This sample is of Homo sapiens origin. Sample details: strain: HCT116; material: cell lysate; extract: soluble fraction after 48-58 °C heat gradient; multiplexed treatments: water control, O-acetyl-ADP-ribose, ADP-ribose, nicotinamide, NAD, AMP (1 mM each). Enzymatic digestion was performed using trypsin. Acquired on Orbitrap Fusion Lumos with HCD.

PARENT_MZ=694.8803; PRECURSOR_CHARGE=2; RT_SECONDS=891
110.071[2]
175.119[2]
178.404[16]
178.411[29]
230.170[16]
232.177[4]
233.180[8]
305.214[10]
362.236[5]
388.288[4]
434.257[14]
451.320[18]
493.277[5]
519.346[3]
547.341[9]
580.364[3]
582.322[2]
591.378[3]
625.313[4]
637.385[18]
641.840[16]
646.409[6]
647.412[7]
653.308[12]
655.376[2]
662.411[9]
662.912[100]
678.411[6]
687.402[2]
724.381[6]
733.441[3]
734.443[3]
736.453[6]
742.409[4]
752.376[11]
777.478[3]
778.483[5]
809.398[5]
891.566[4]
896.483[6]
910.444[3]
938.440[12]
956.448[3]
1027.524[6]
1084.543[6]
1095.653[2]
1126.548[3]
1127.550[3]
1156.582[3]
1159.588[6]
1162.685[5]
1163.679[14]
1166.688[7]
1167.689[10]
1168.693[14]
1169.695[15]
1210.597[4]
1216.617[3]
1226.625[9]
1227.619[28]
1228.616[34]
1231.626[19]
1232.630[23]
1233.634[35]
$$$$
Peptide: [TMTpro]-GMC[Carbamidomethyl]VGEK[TMTpro]
ID confidence: 0.99
Molecular formula: C46[13C]14H103N11[15N]4O17S2
Theoretical neutral mass: 1387.7449 Da
Error: +0.8 ppm
Cleavages seen: 6 of 6
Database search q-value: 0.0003
Measured neutral mass: 1387.746 Da
Assigned peaks:
451.320: y1
580.364: y2
637.385: y3
736.453: y4
896.483: y5
1027.524: y6
362.236: b1
493.277: b2
653.308: b3
752.376: b4
809.398: b5
938.440: b6
625.313: a3
724.381: a4
910.444: a6
305.214: whole tag